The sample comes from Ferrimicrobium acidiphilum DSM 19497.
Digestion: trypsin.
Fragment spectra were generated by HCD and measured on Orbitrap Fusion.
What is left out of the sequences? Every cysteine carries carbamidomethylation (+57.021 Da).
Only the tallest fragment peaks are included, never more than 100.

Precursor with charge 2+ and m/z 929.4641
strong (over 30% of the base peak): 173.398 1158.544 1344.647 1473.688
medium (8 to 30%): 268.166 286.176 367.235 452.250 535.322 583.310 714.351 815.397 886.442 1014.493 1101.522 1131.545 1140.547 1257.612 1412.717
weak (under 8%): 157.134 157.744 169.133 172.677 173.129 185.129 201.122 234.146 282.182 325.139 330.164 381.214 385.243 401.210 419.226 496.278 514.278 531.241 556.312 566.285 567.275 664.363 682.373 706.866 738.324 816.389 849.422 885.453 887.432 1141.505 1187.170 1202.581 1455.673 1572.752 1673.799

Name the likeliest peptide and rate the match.
ALTVQ[Deamidated]SVGSQATFN[Deamidated]AFSK (0.99)

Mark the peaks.
234.146 [y2] | 381.214 [y3] | 452.250 [y4] | 567.275 [y5] | 714.351 [y6] | 815.397 [y7] | 886.442 [y8] | 1014.493 [y9] | 1101.522 [y10] | 1158.544 [y11] | 1257.612 [y12] | 1344.647 [y13] | 1473.688 [y14] | 1572.752 [y15] | 1673.799 [y16] | 185.129 [b2] | 286.176 [b3] | 385.243 [b4] | 1140.547 [y11-H2O] | 1141.505 [y11-NH3] | 1455.673 [y14-H2O] | 268.166 [b3-H2O] | 367.235 [b4-H2O] | 496.278 [b5-H2O] | 583.310 [b6-H2O] | 682.373 [b7-H2O] | 157.134 [a2] | 173.129 [int TV-CO] | 201.122 [int TV] | 330.164 [int TVQ[Deamidated]]

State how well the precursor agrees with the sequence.
The calculated m/z equals 929.4651; accordingly, the error equals -1.1 ppm.

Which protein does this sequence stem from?
Foldase protein PrsA (prsA, A0A0D8FUV8), residues 110 to 127.

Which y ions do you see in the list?
y2, y3, y4, y5, y6, y7, y8, y9, y10, y11, y12, y13, y14, y15 and y16.

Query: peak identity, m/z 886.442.
mz=886.442; ion=y8; description=the last 8 residues (ATFNAFSK), charge 1+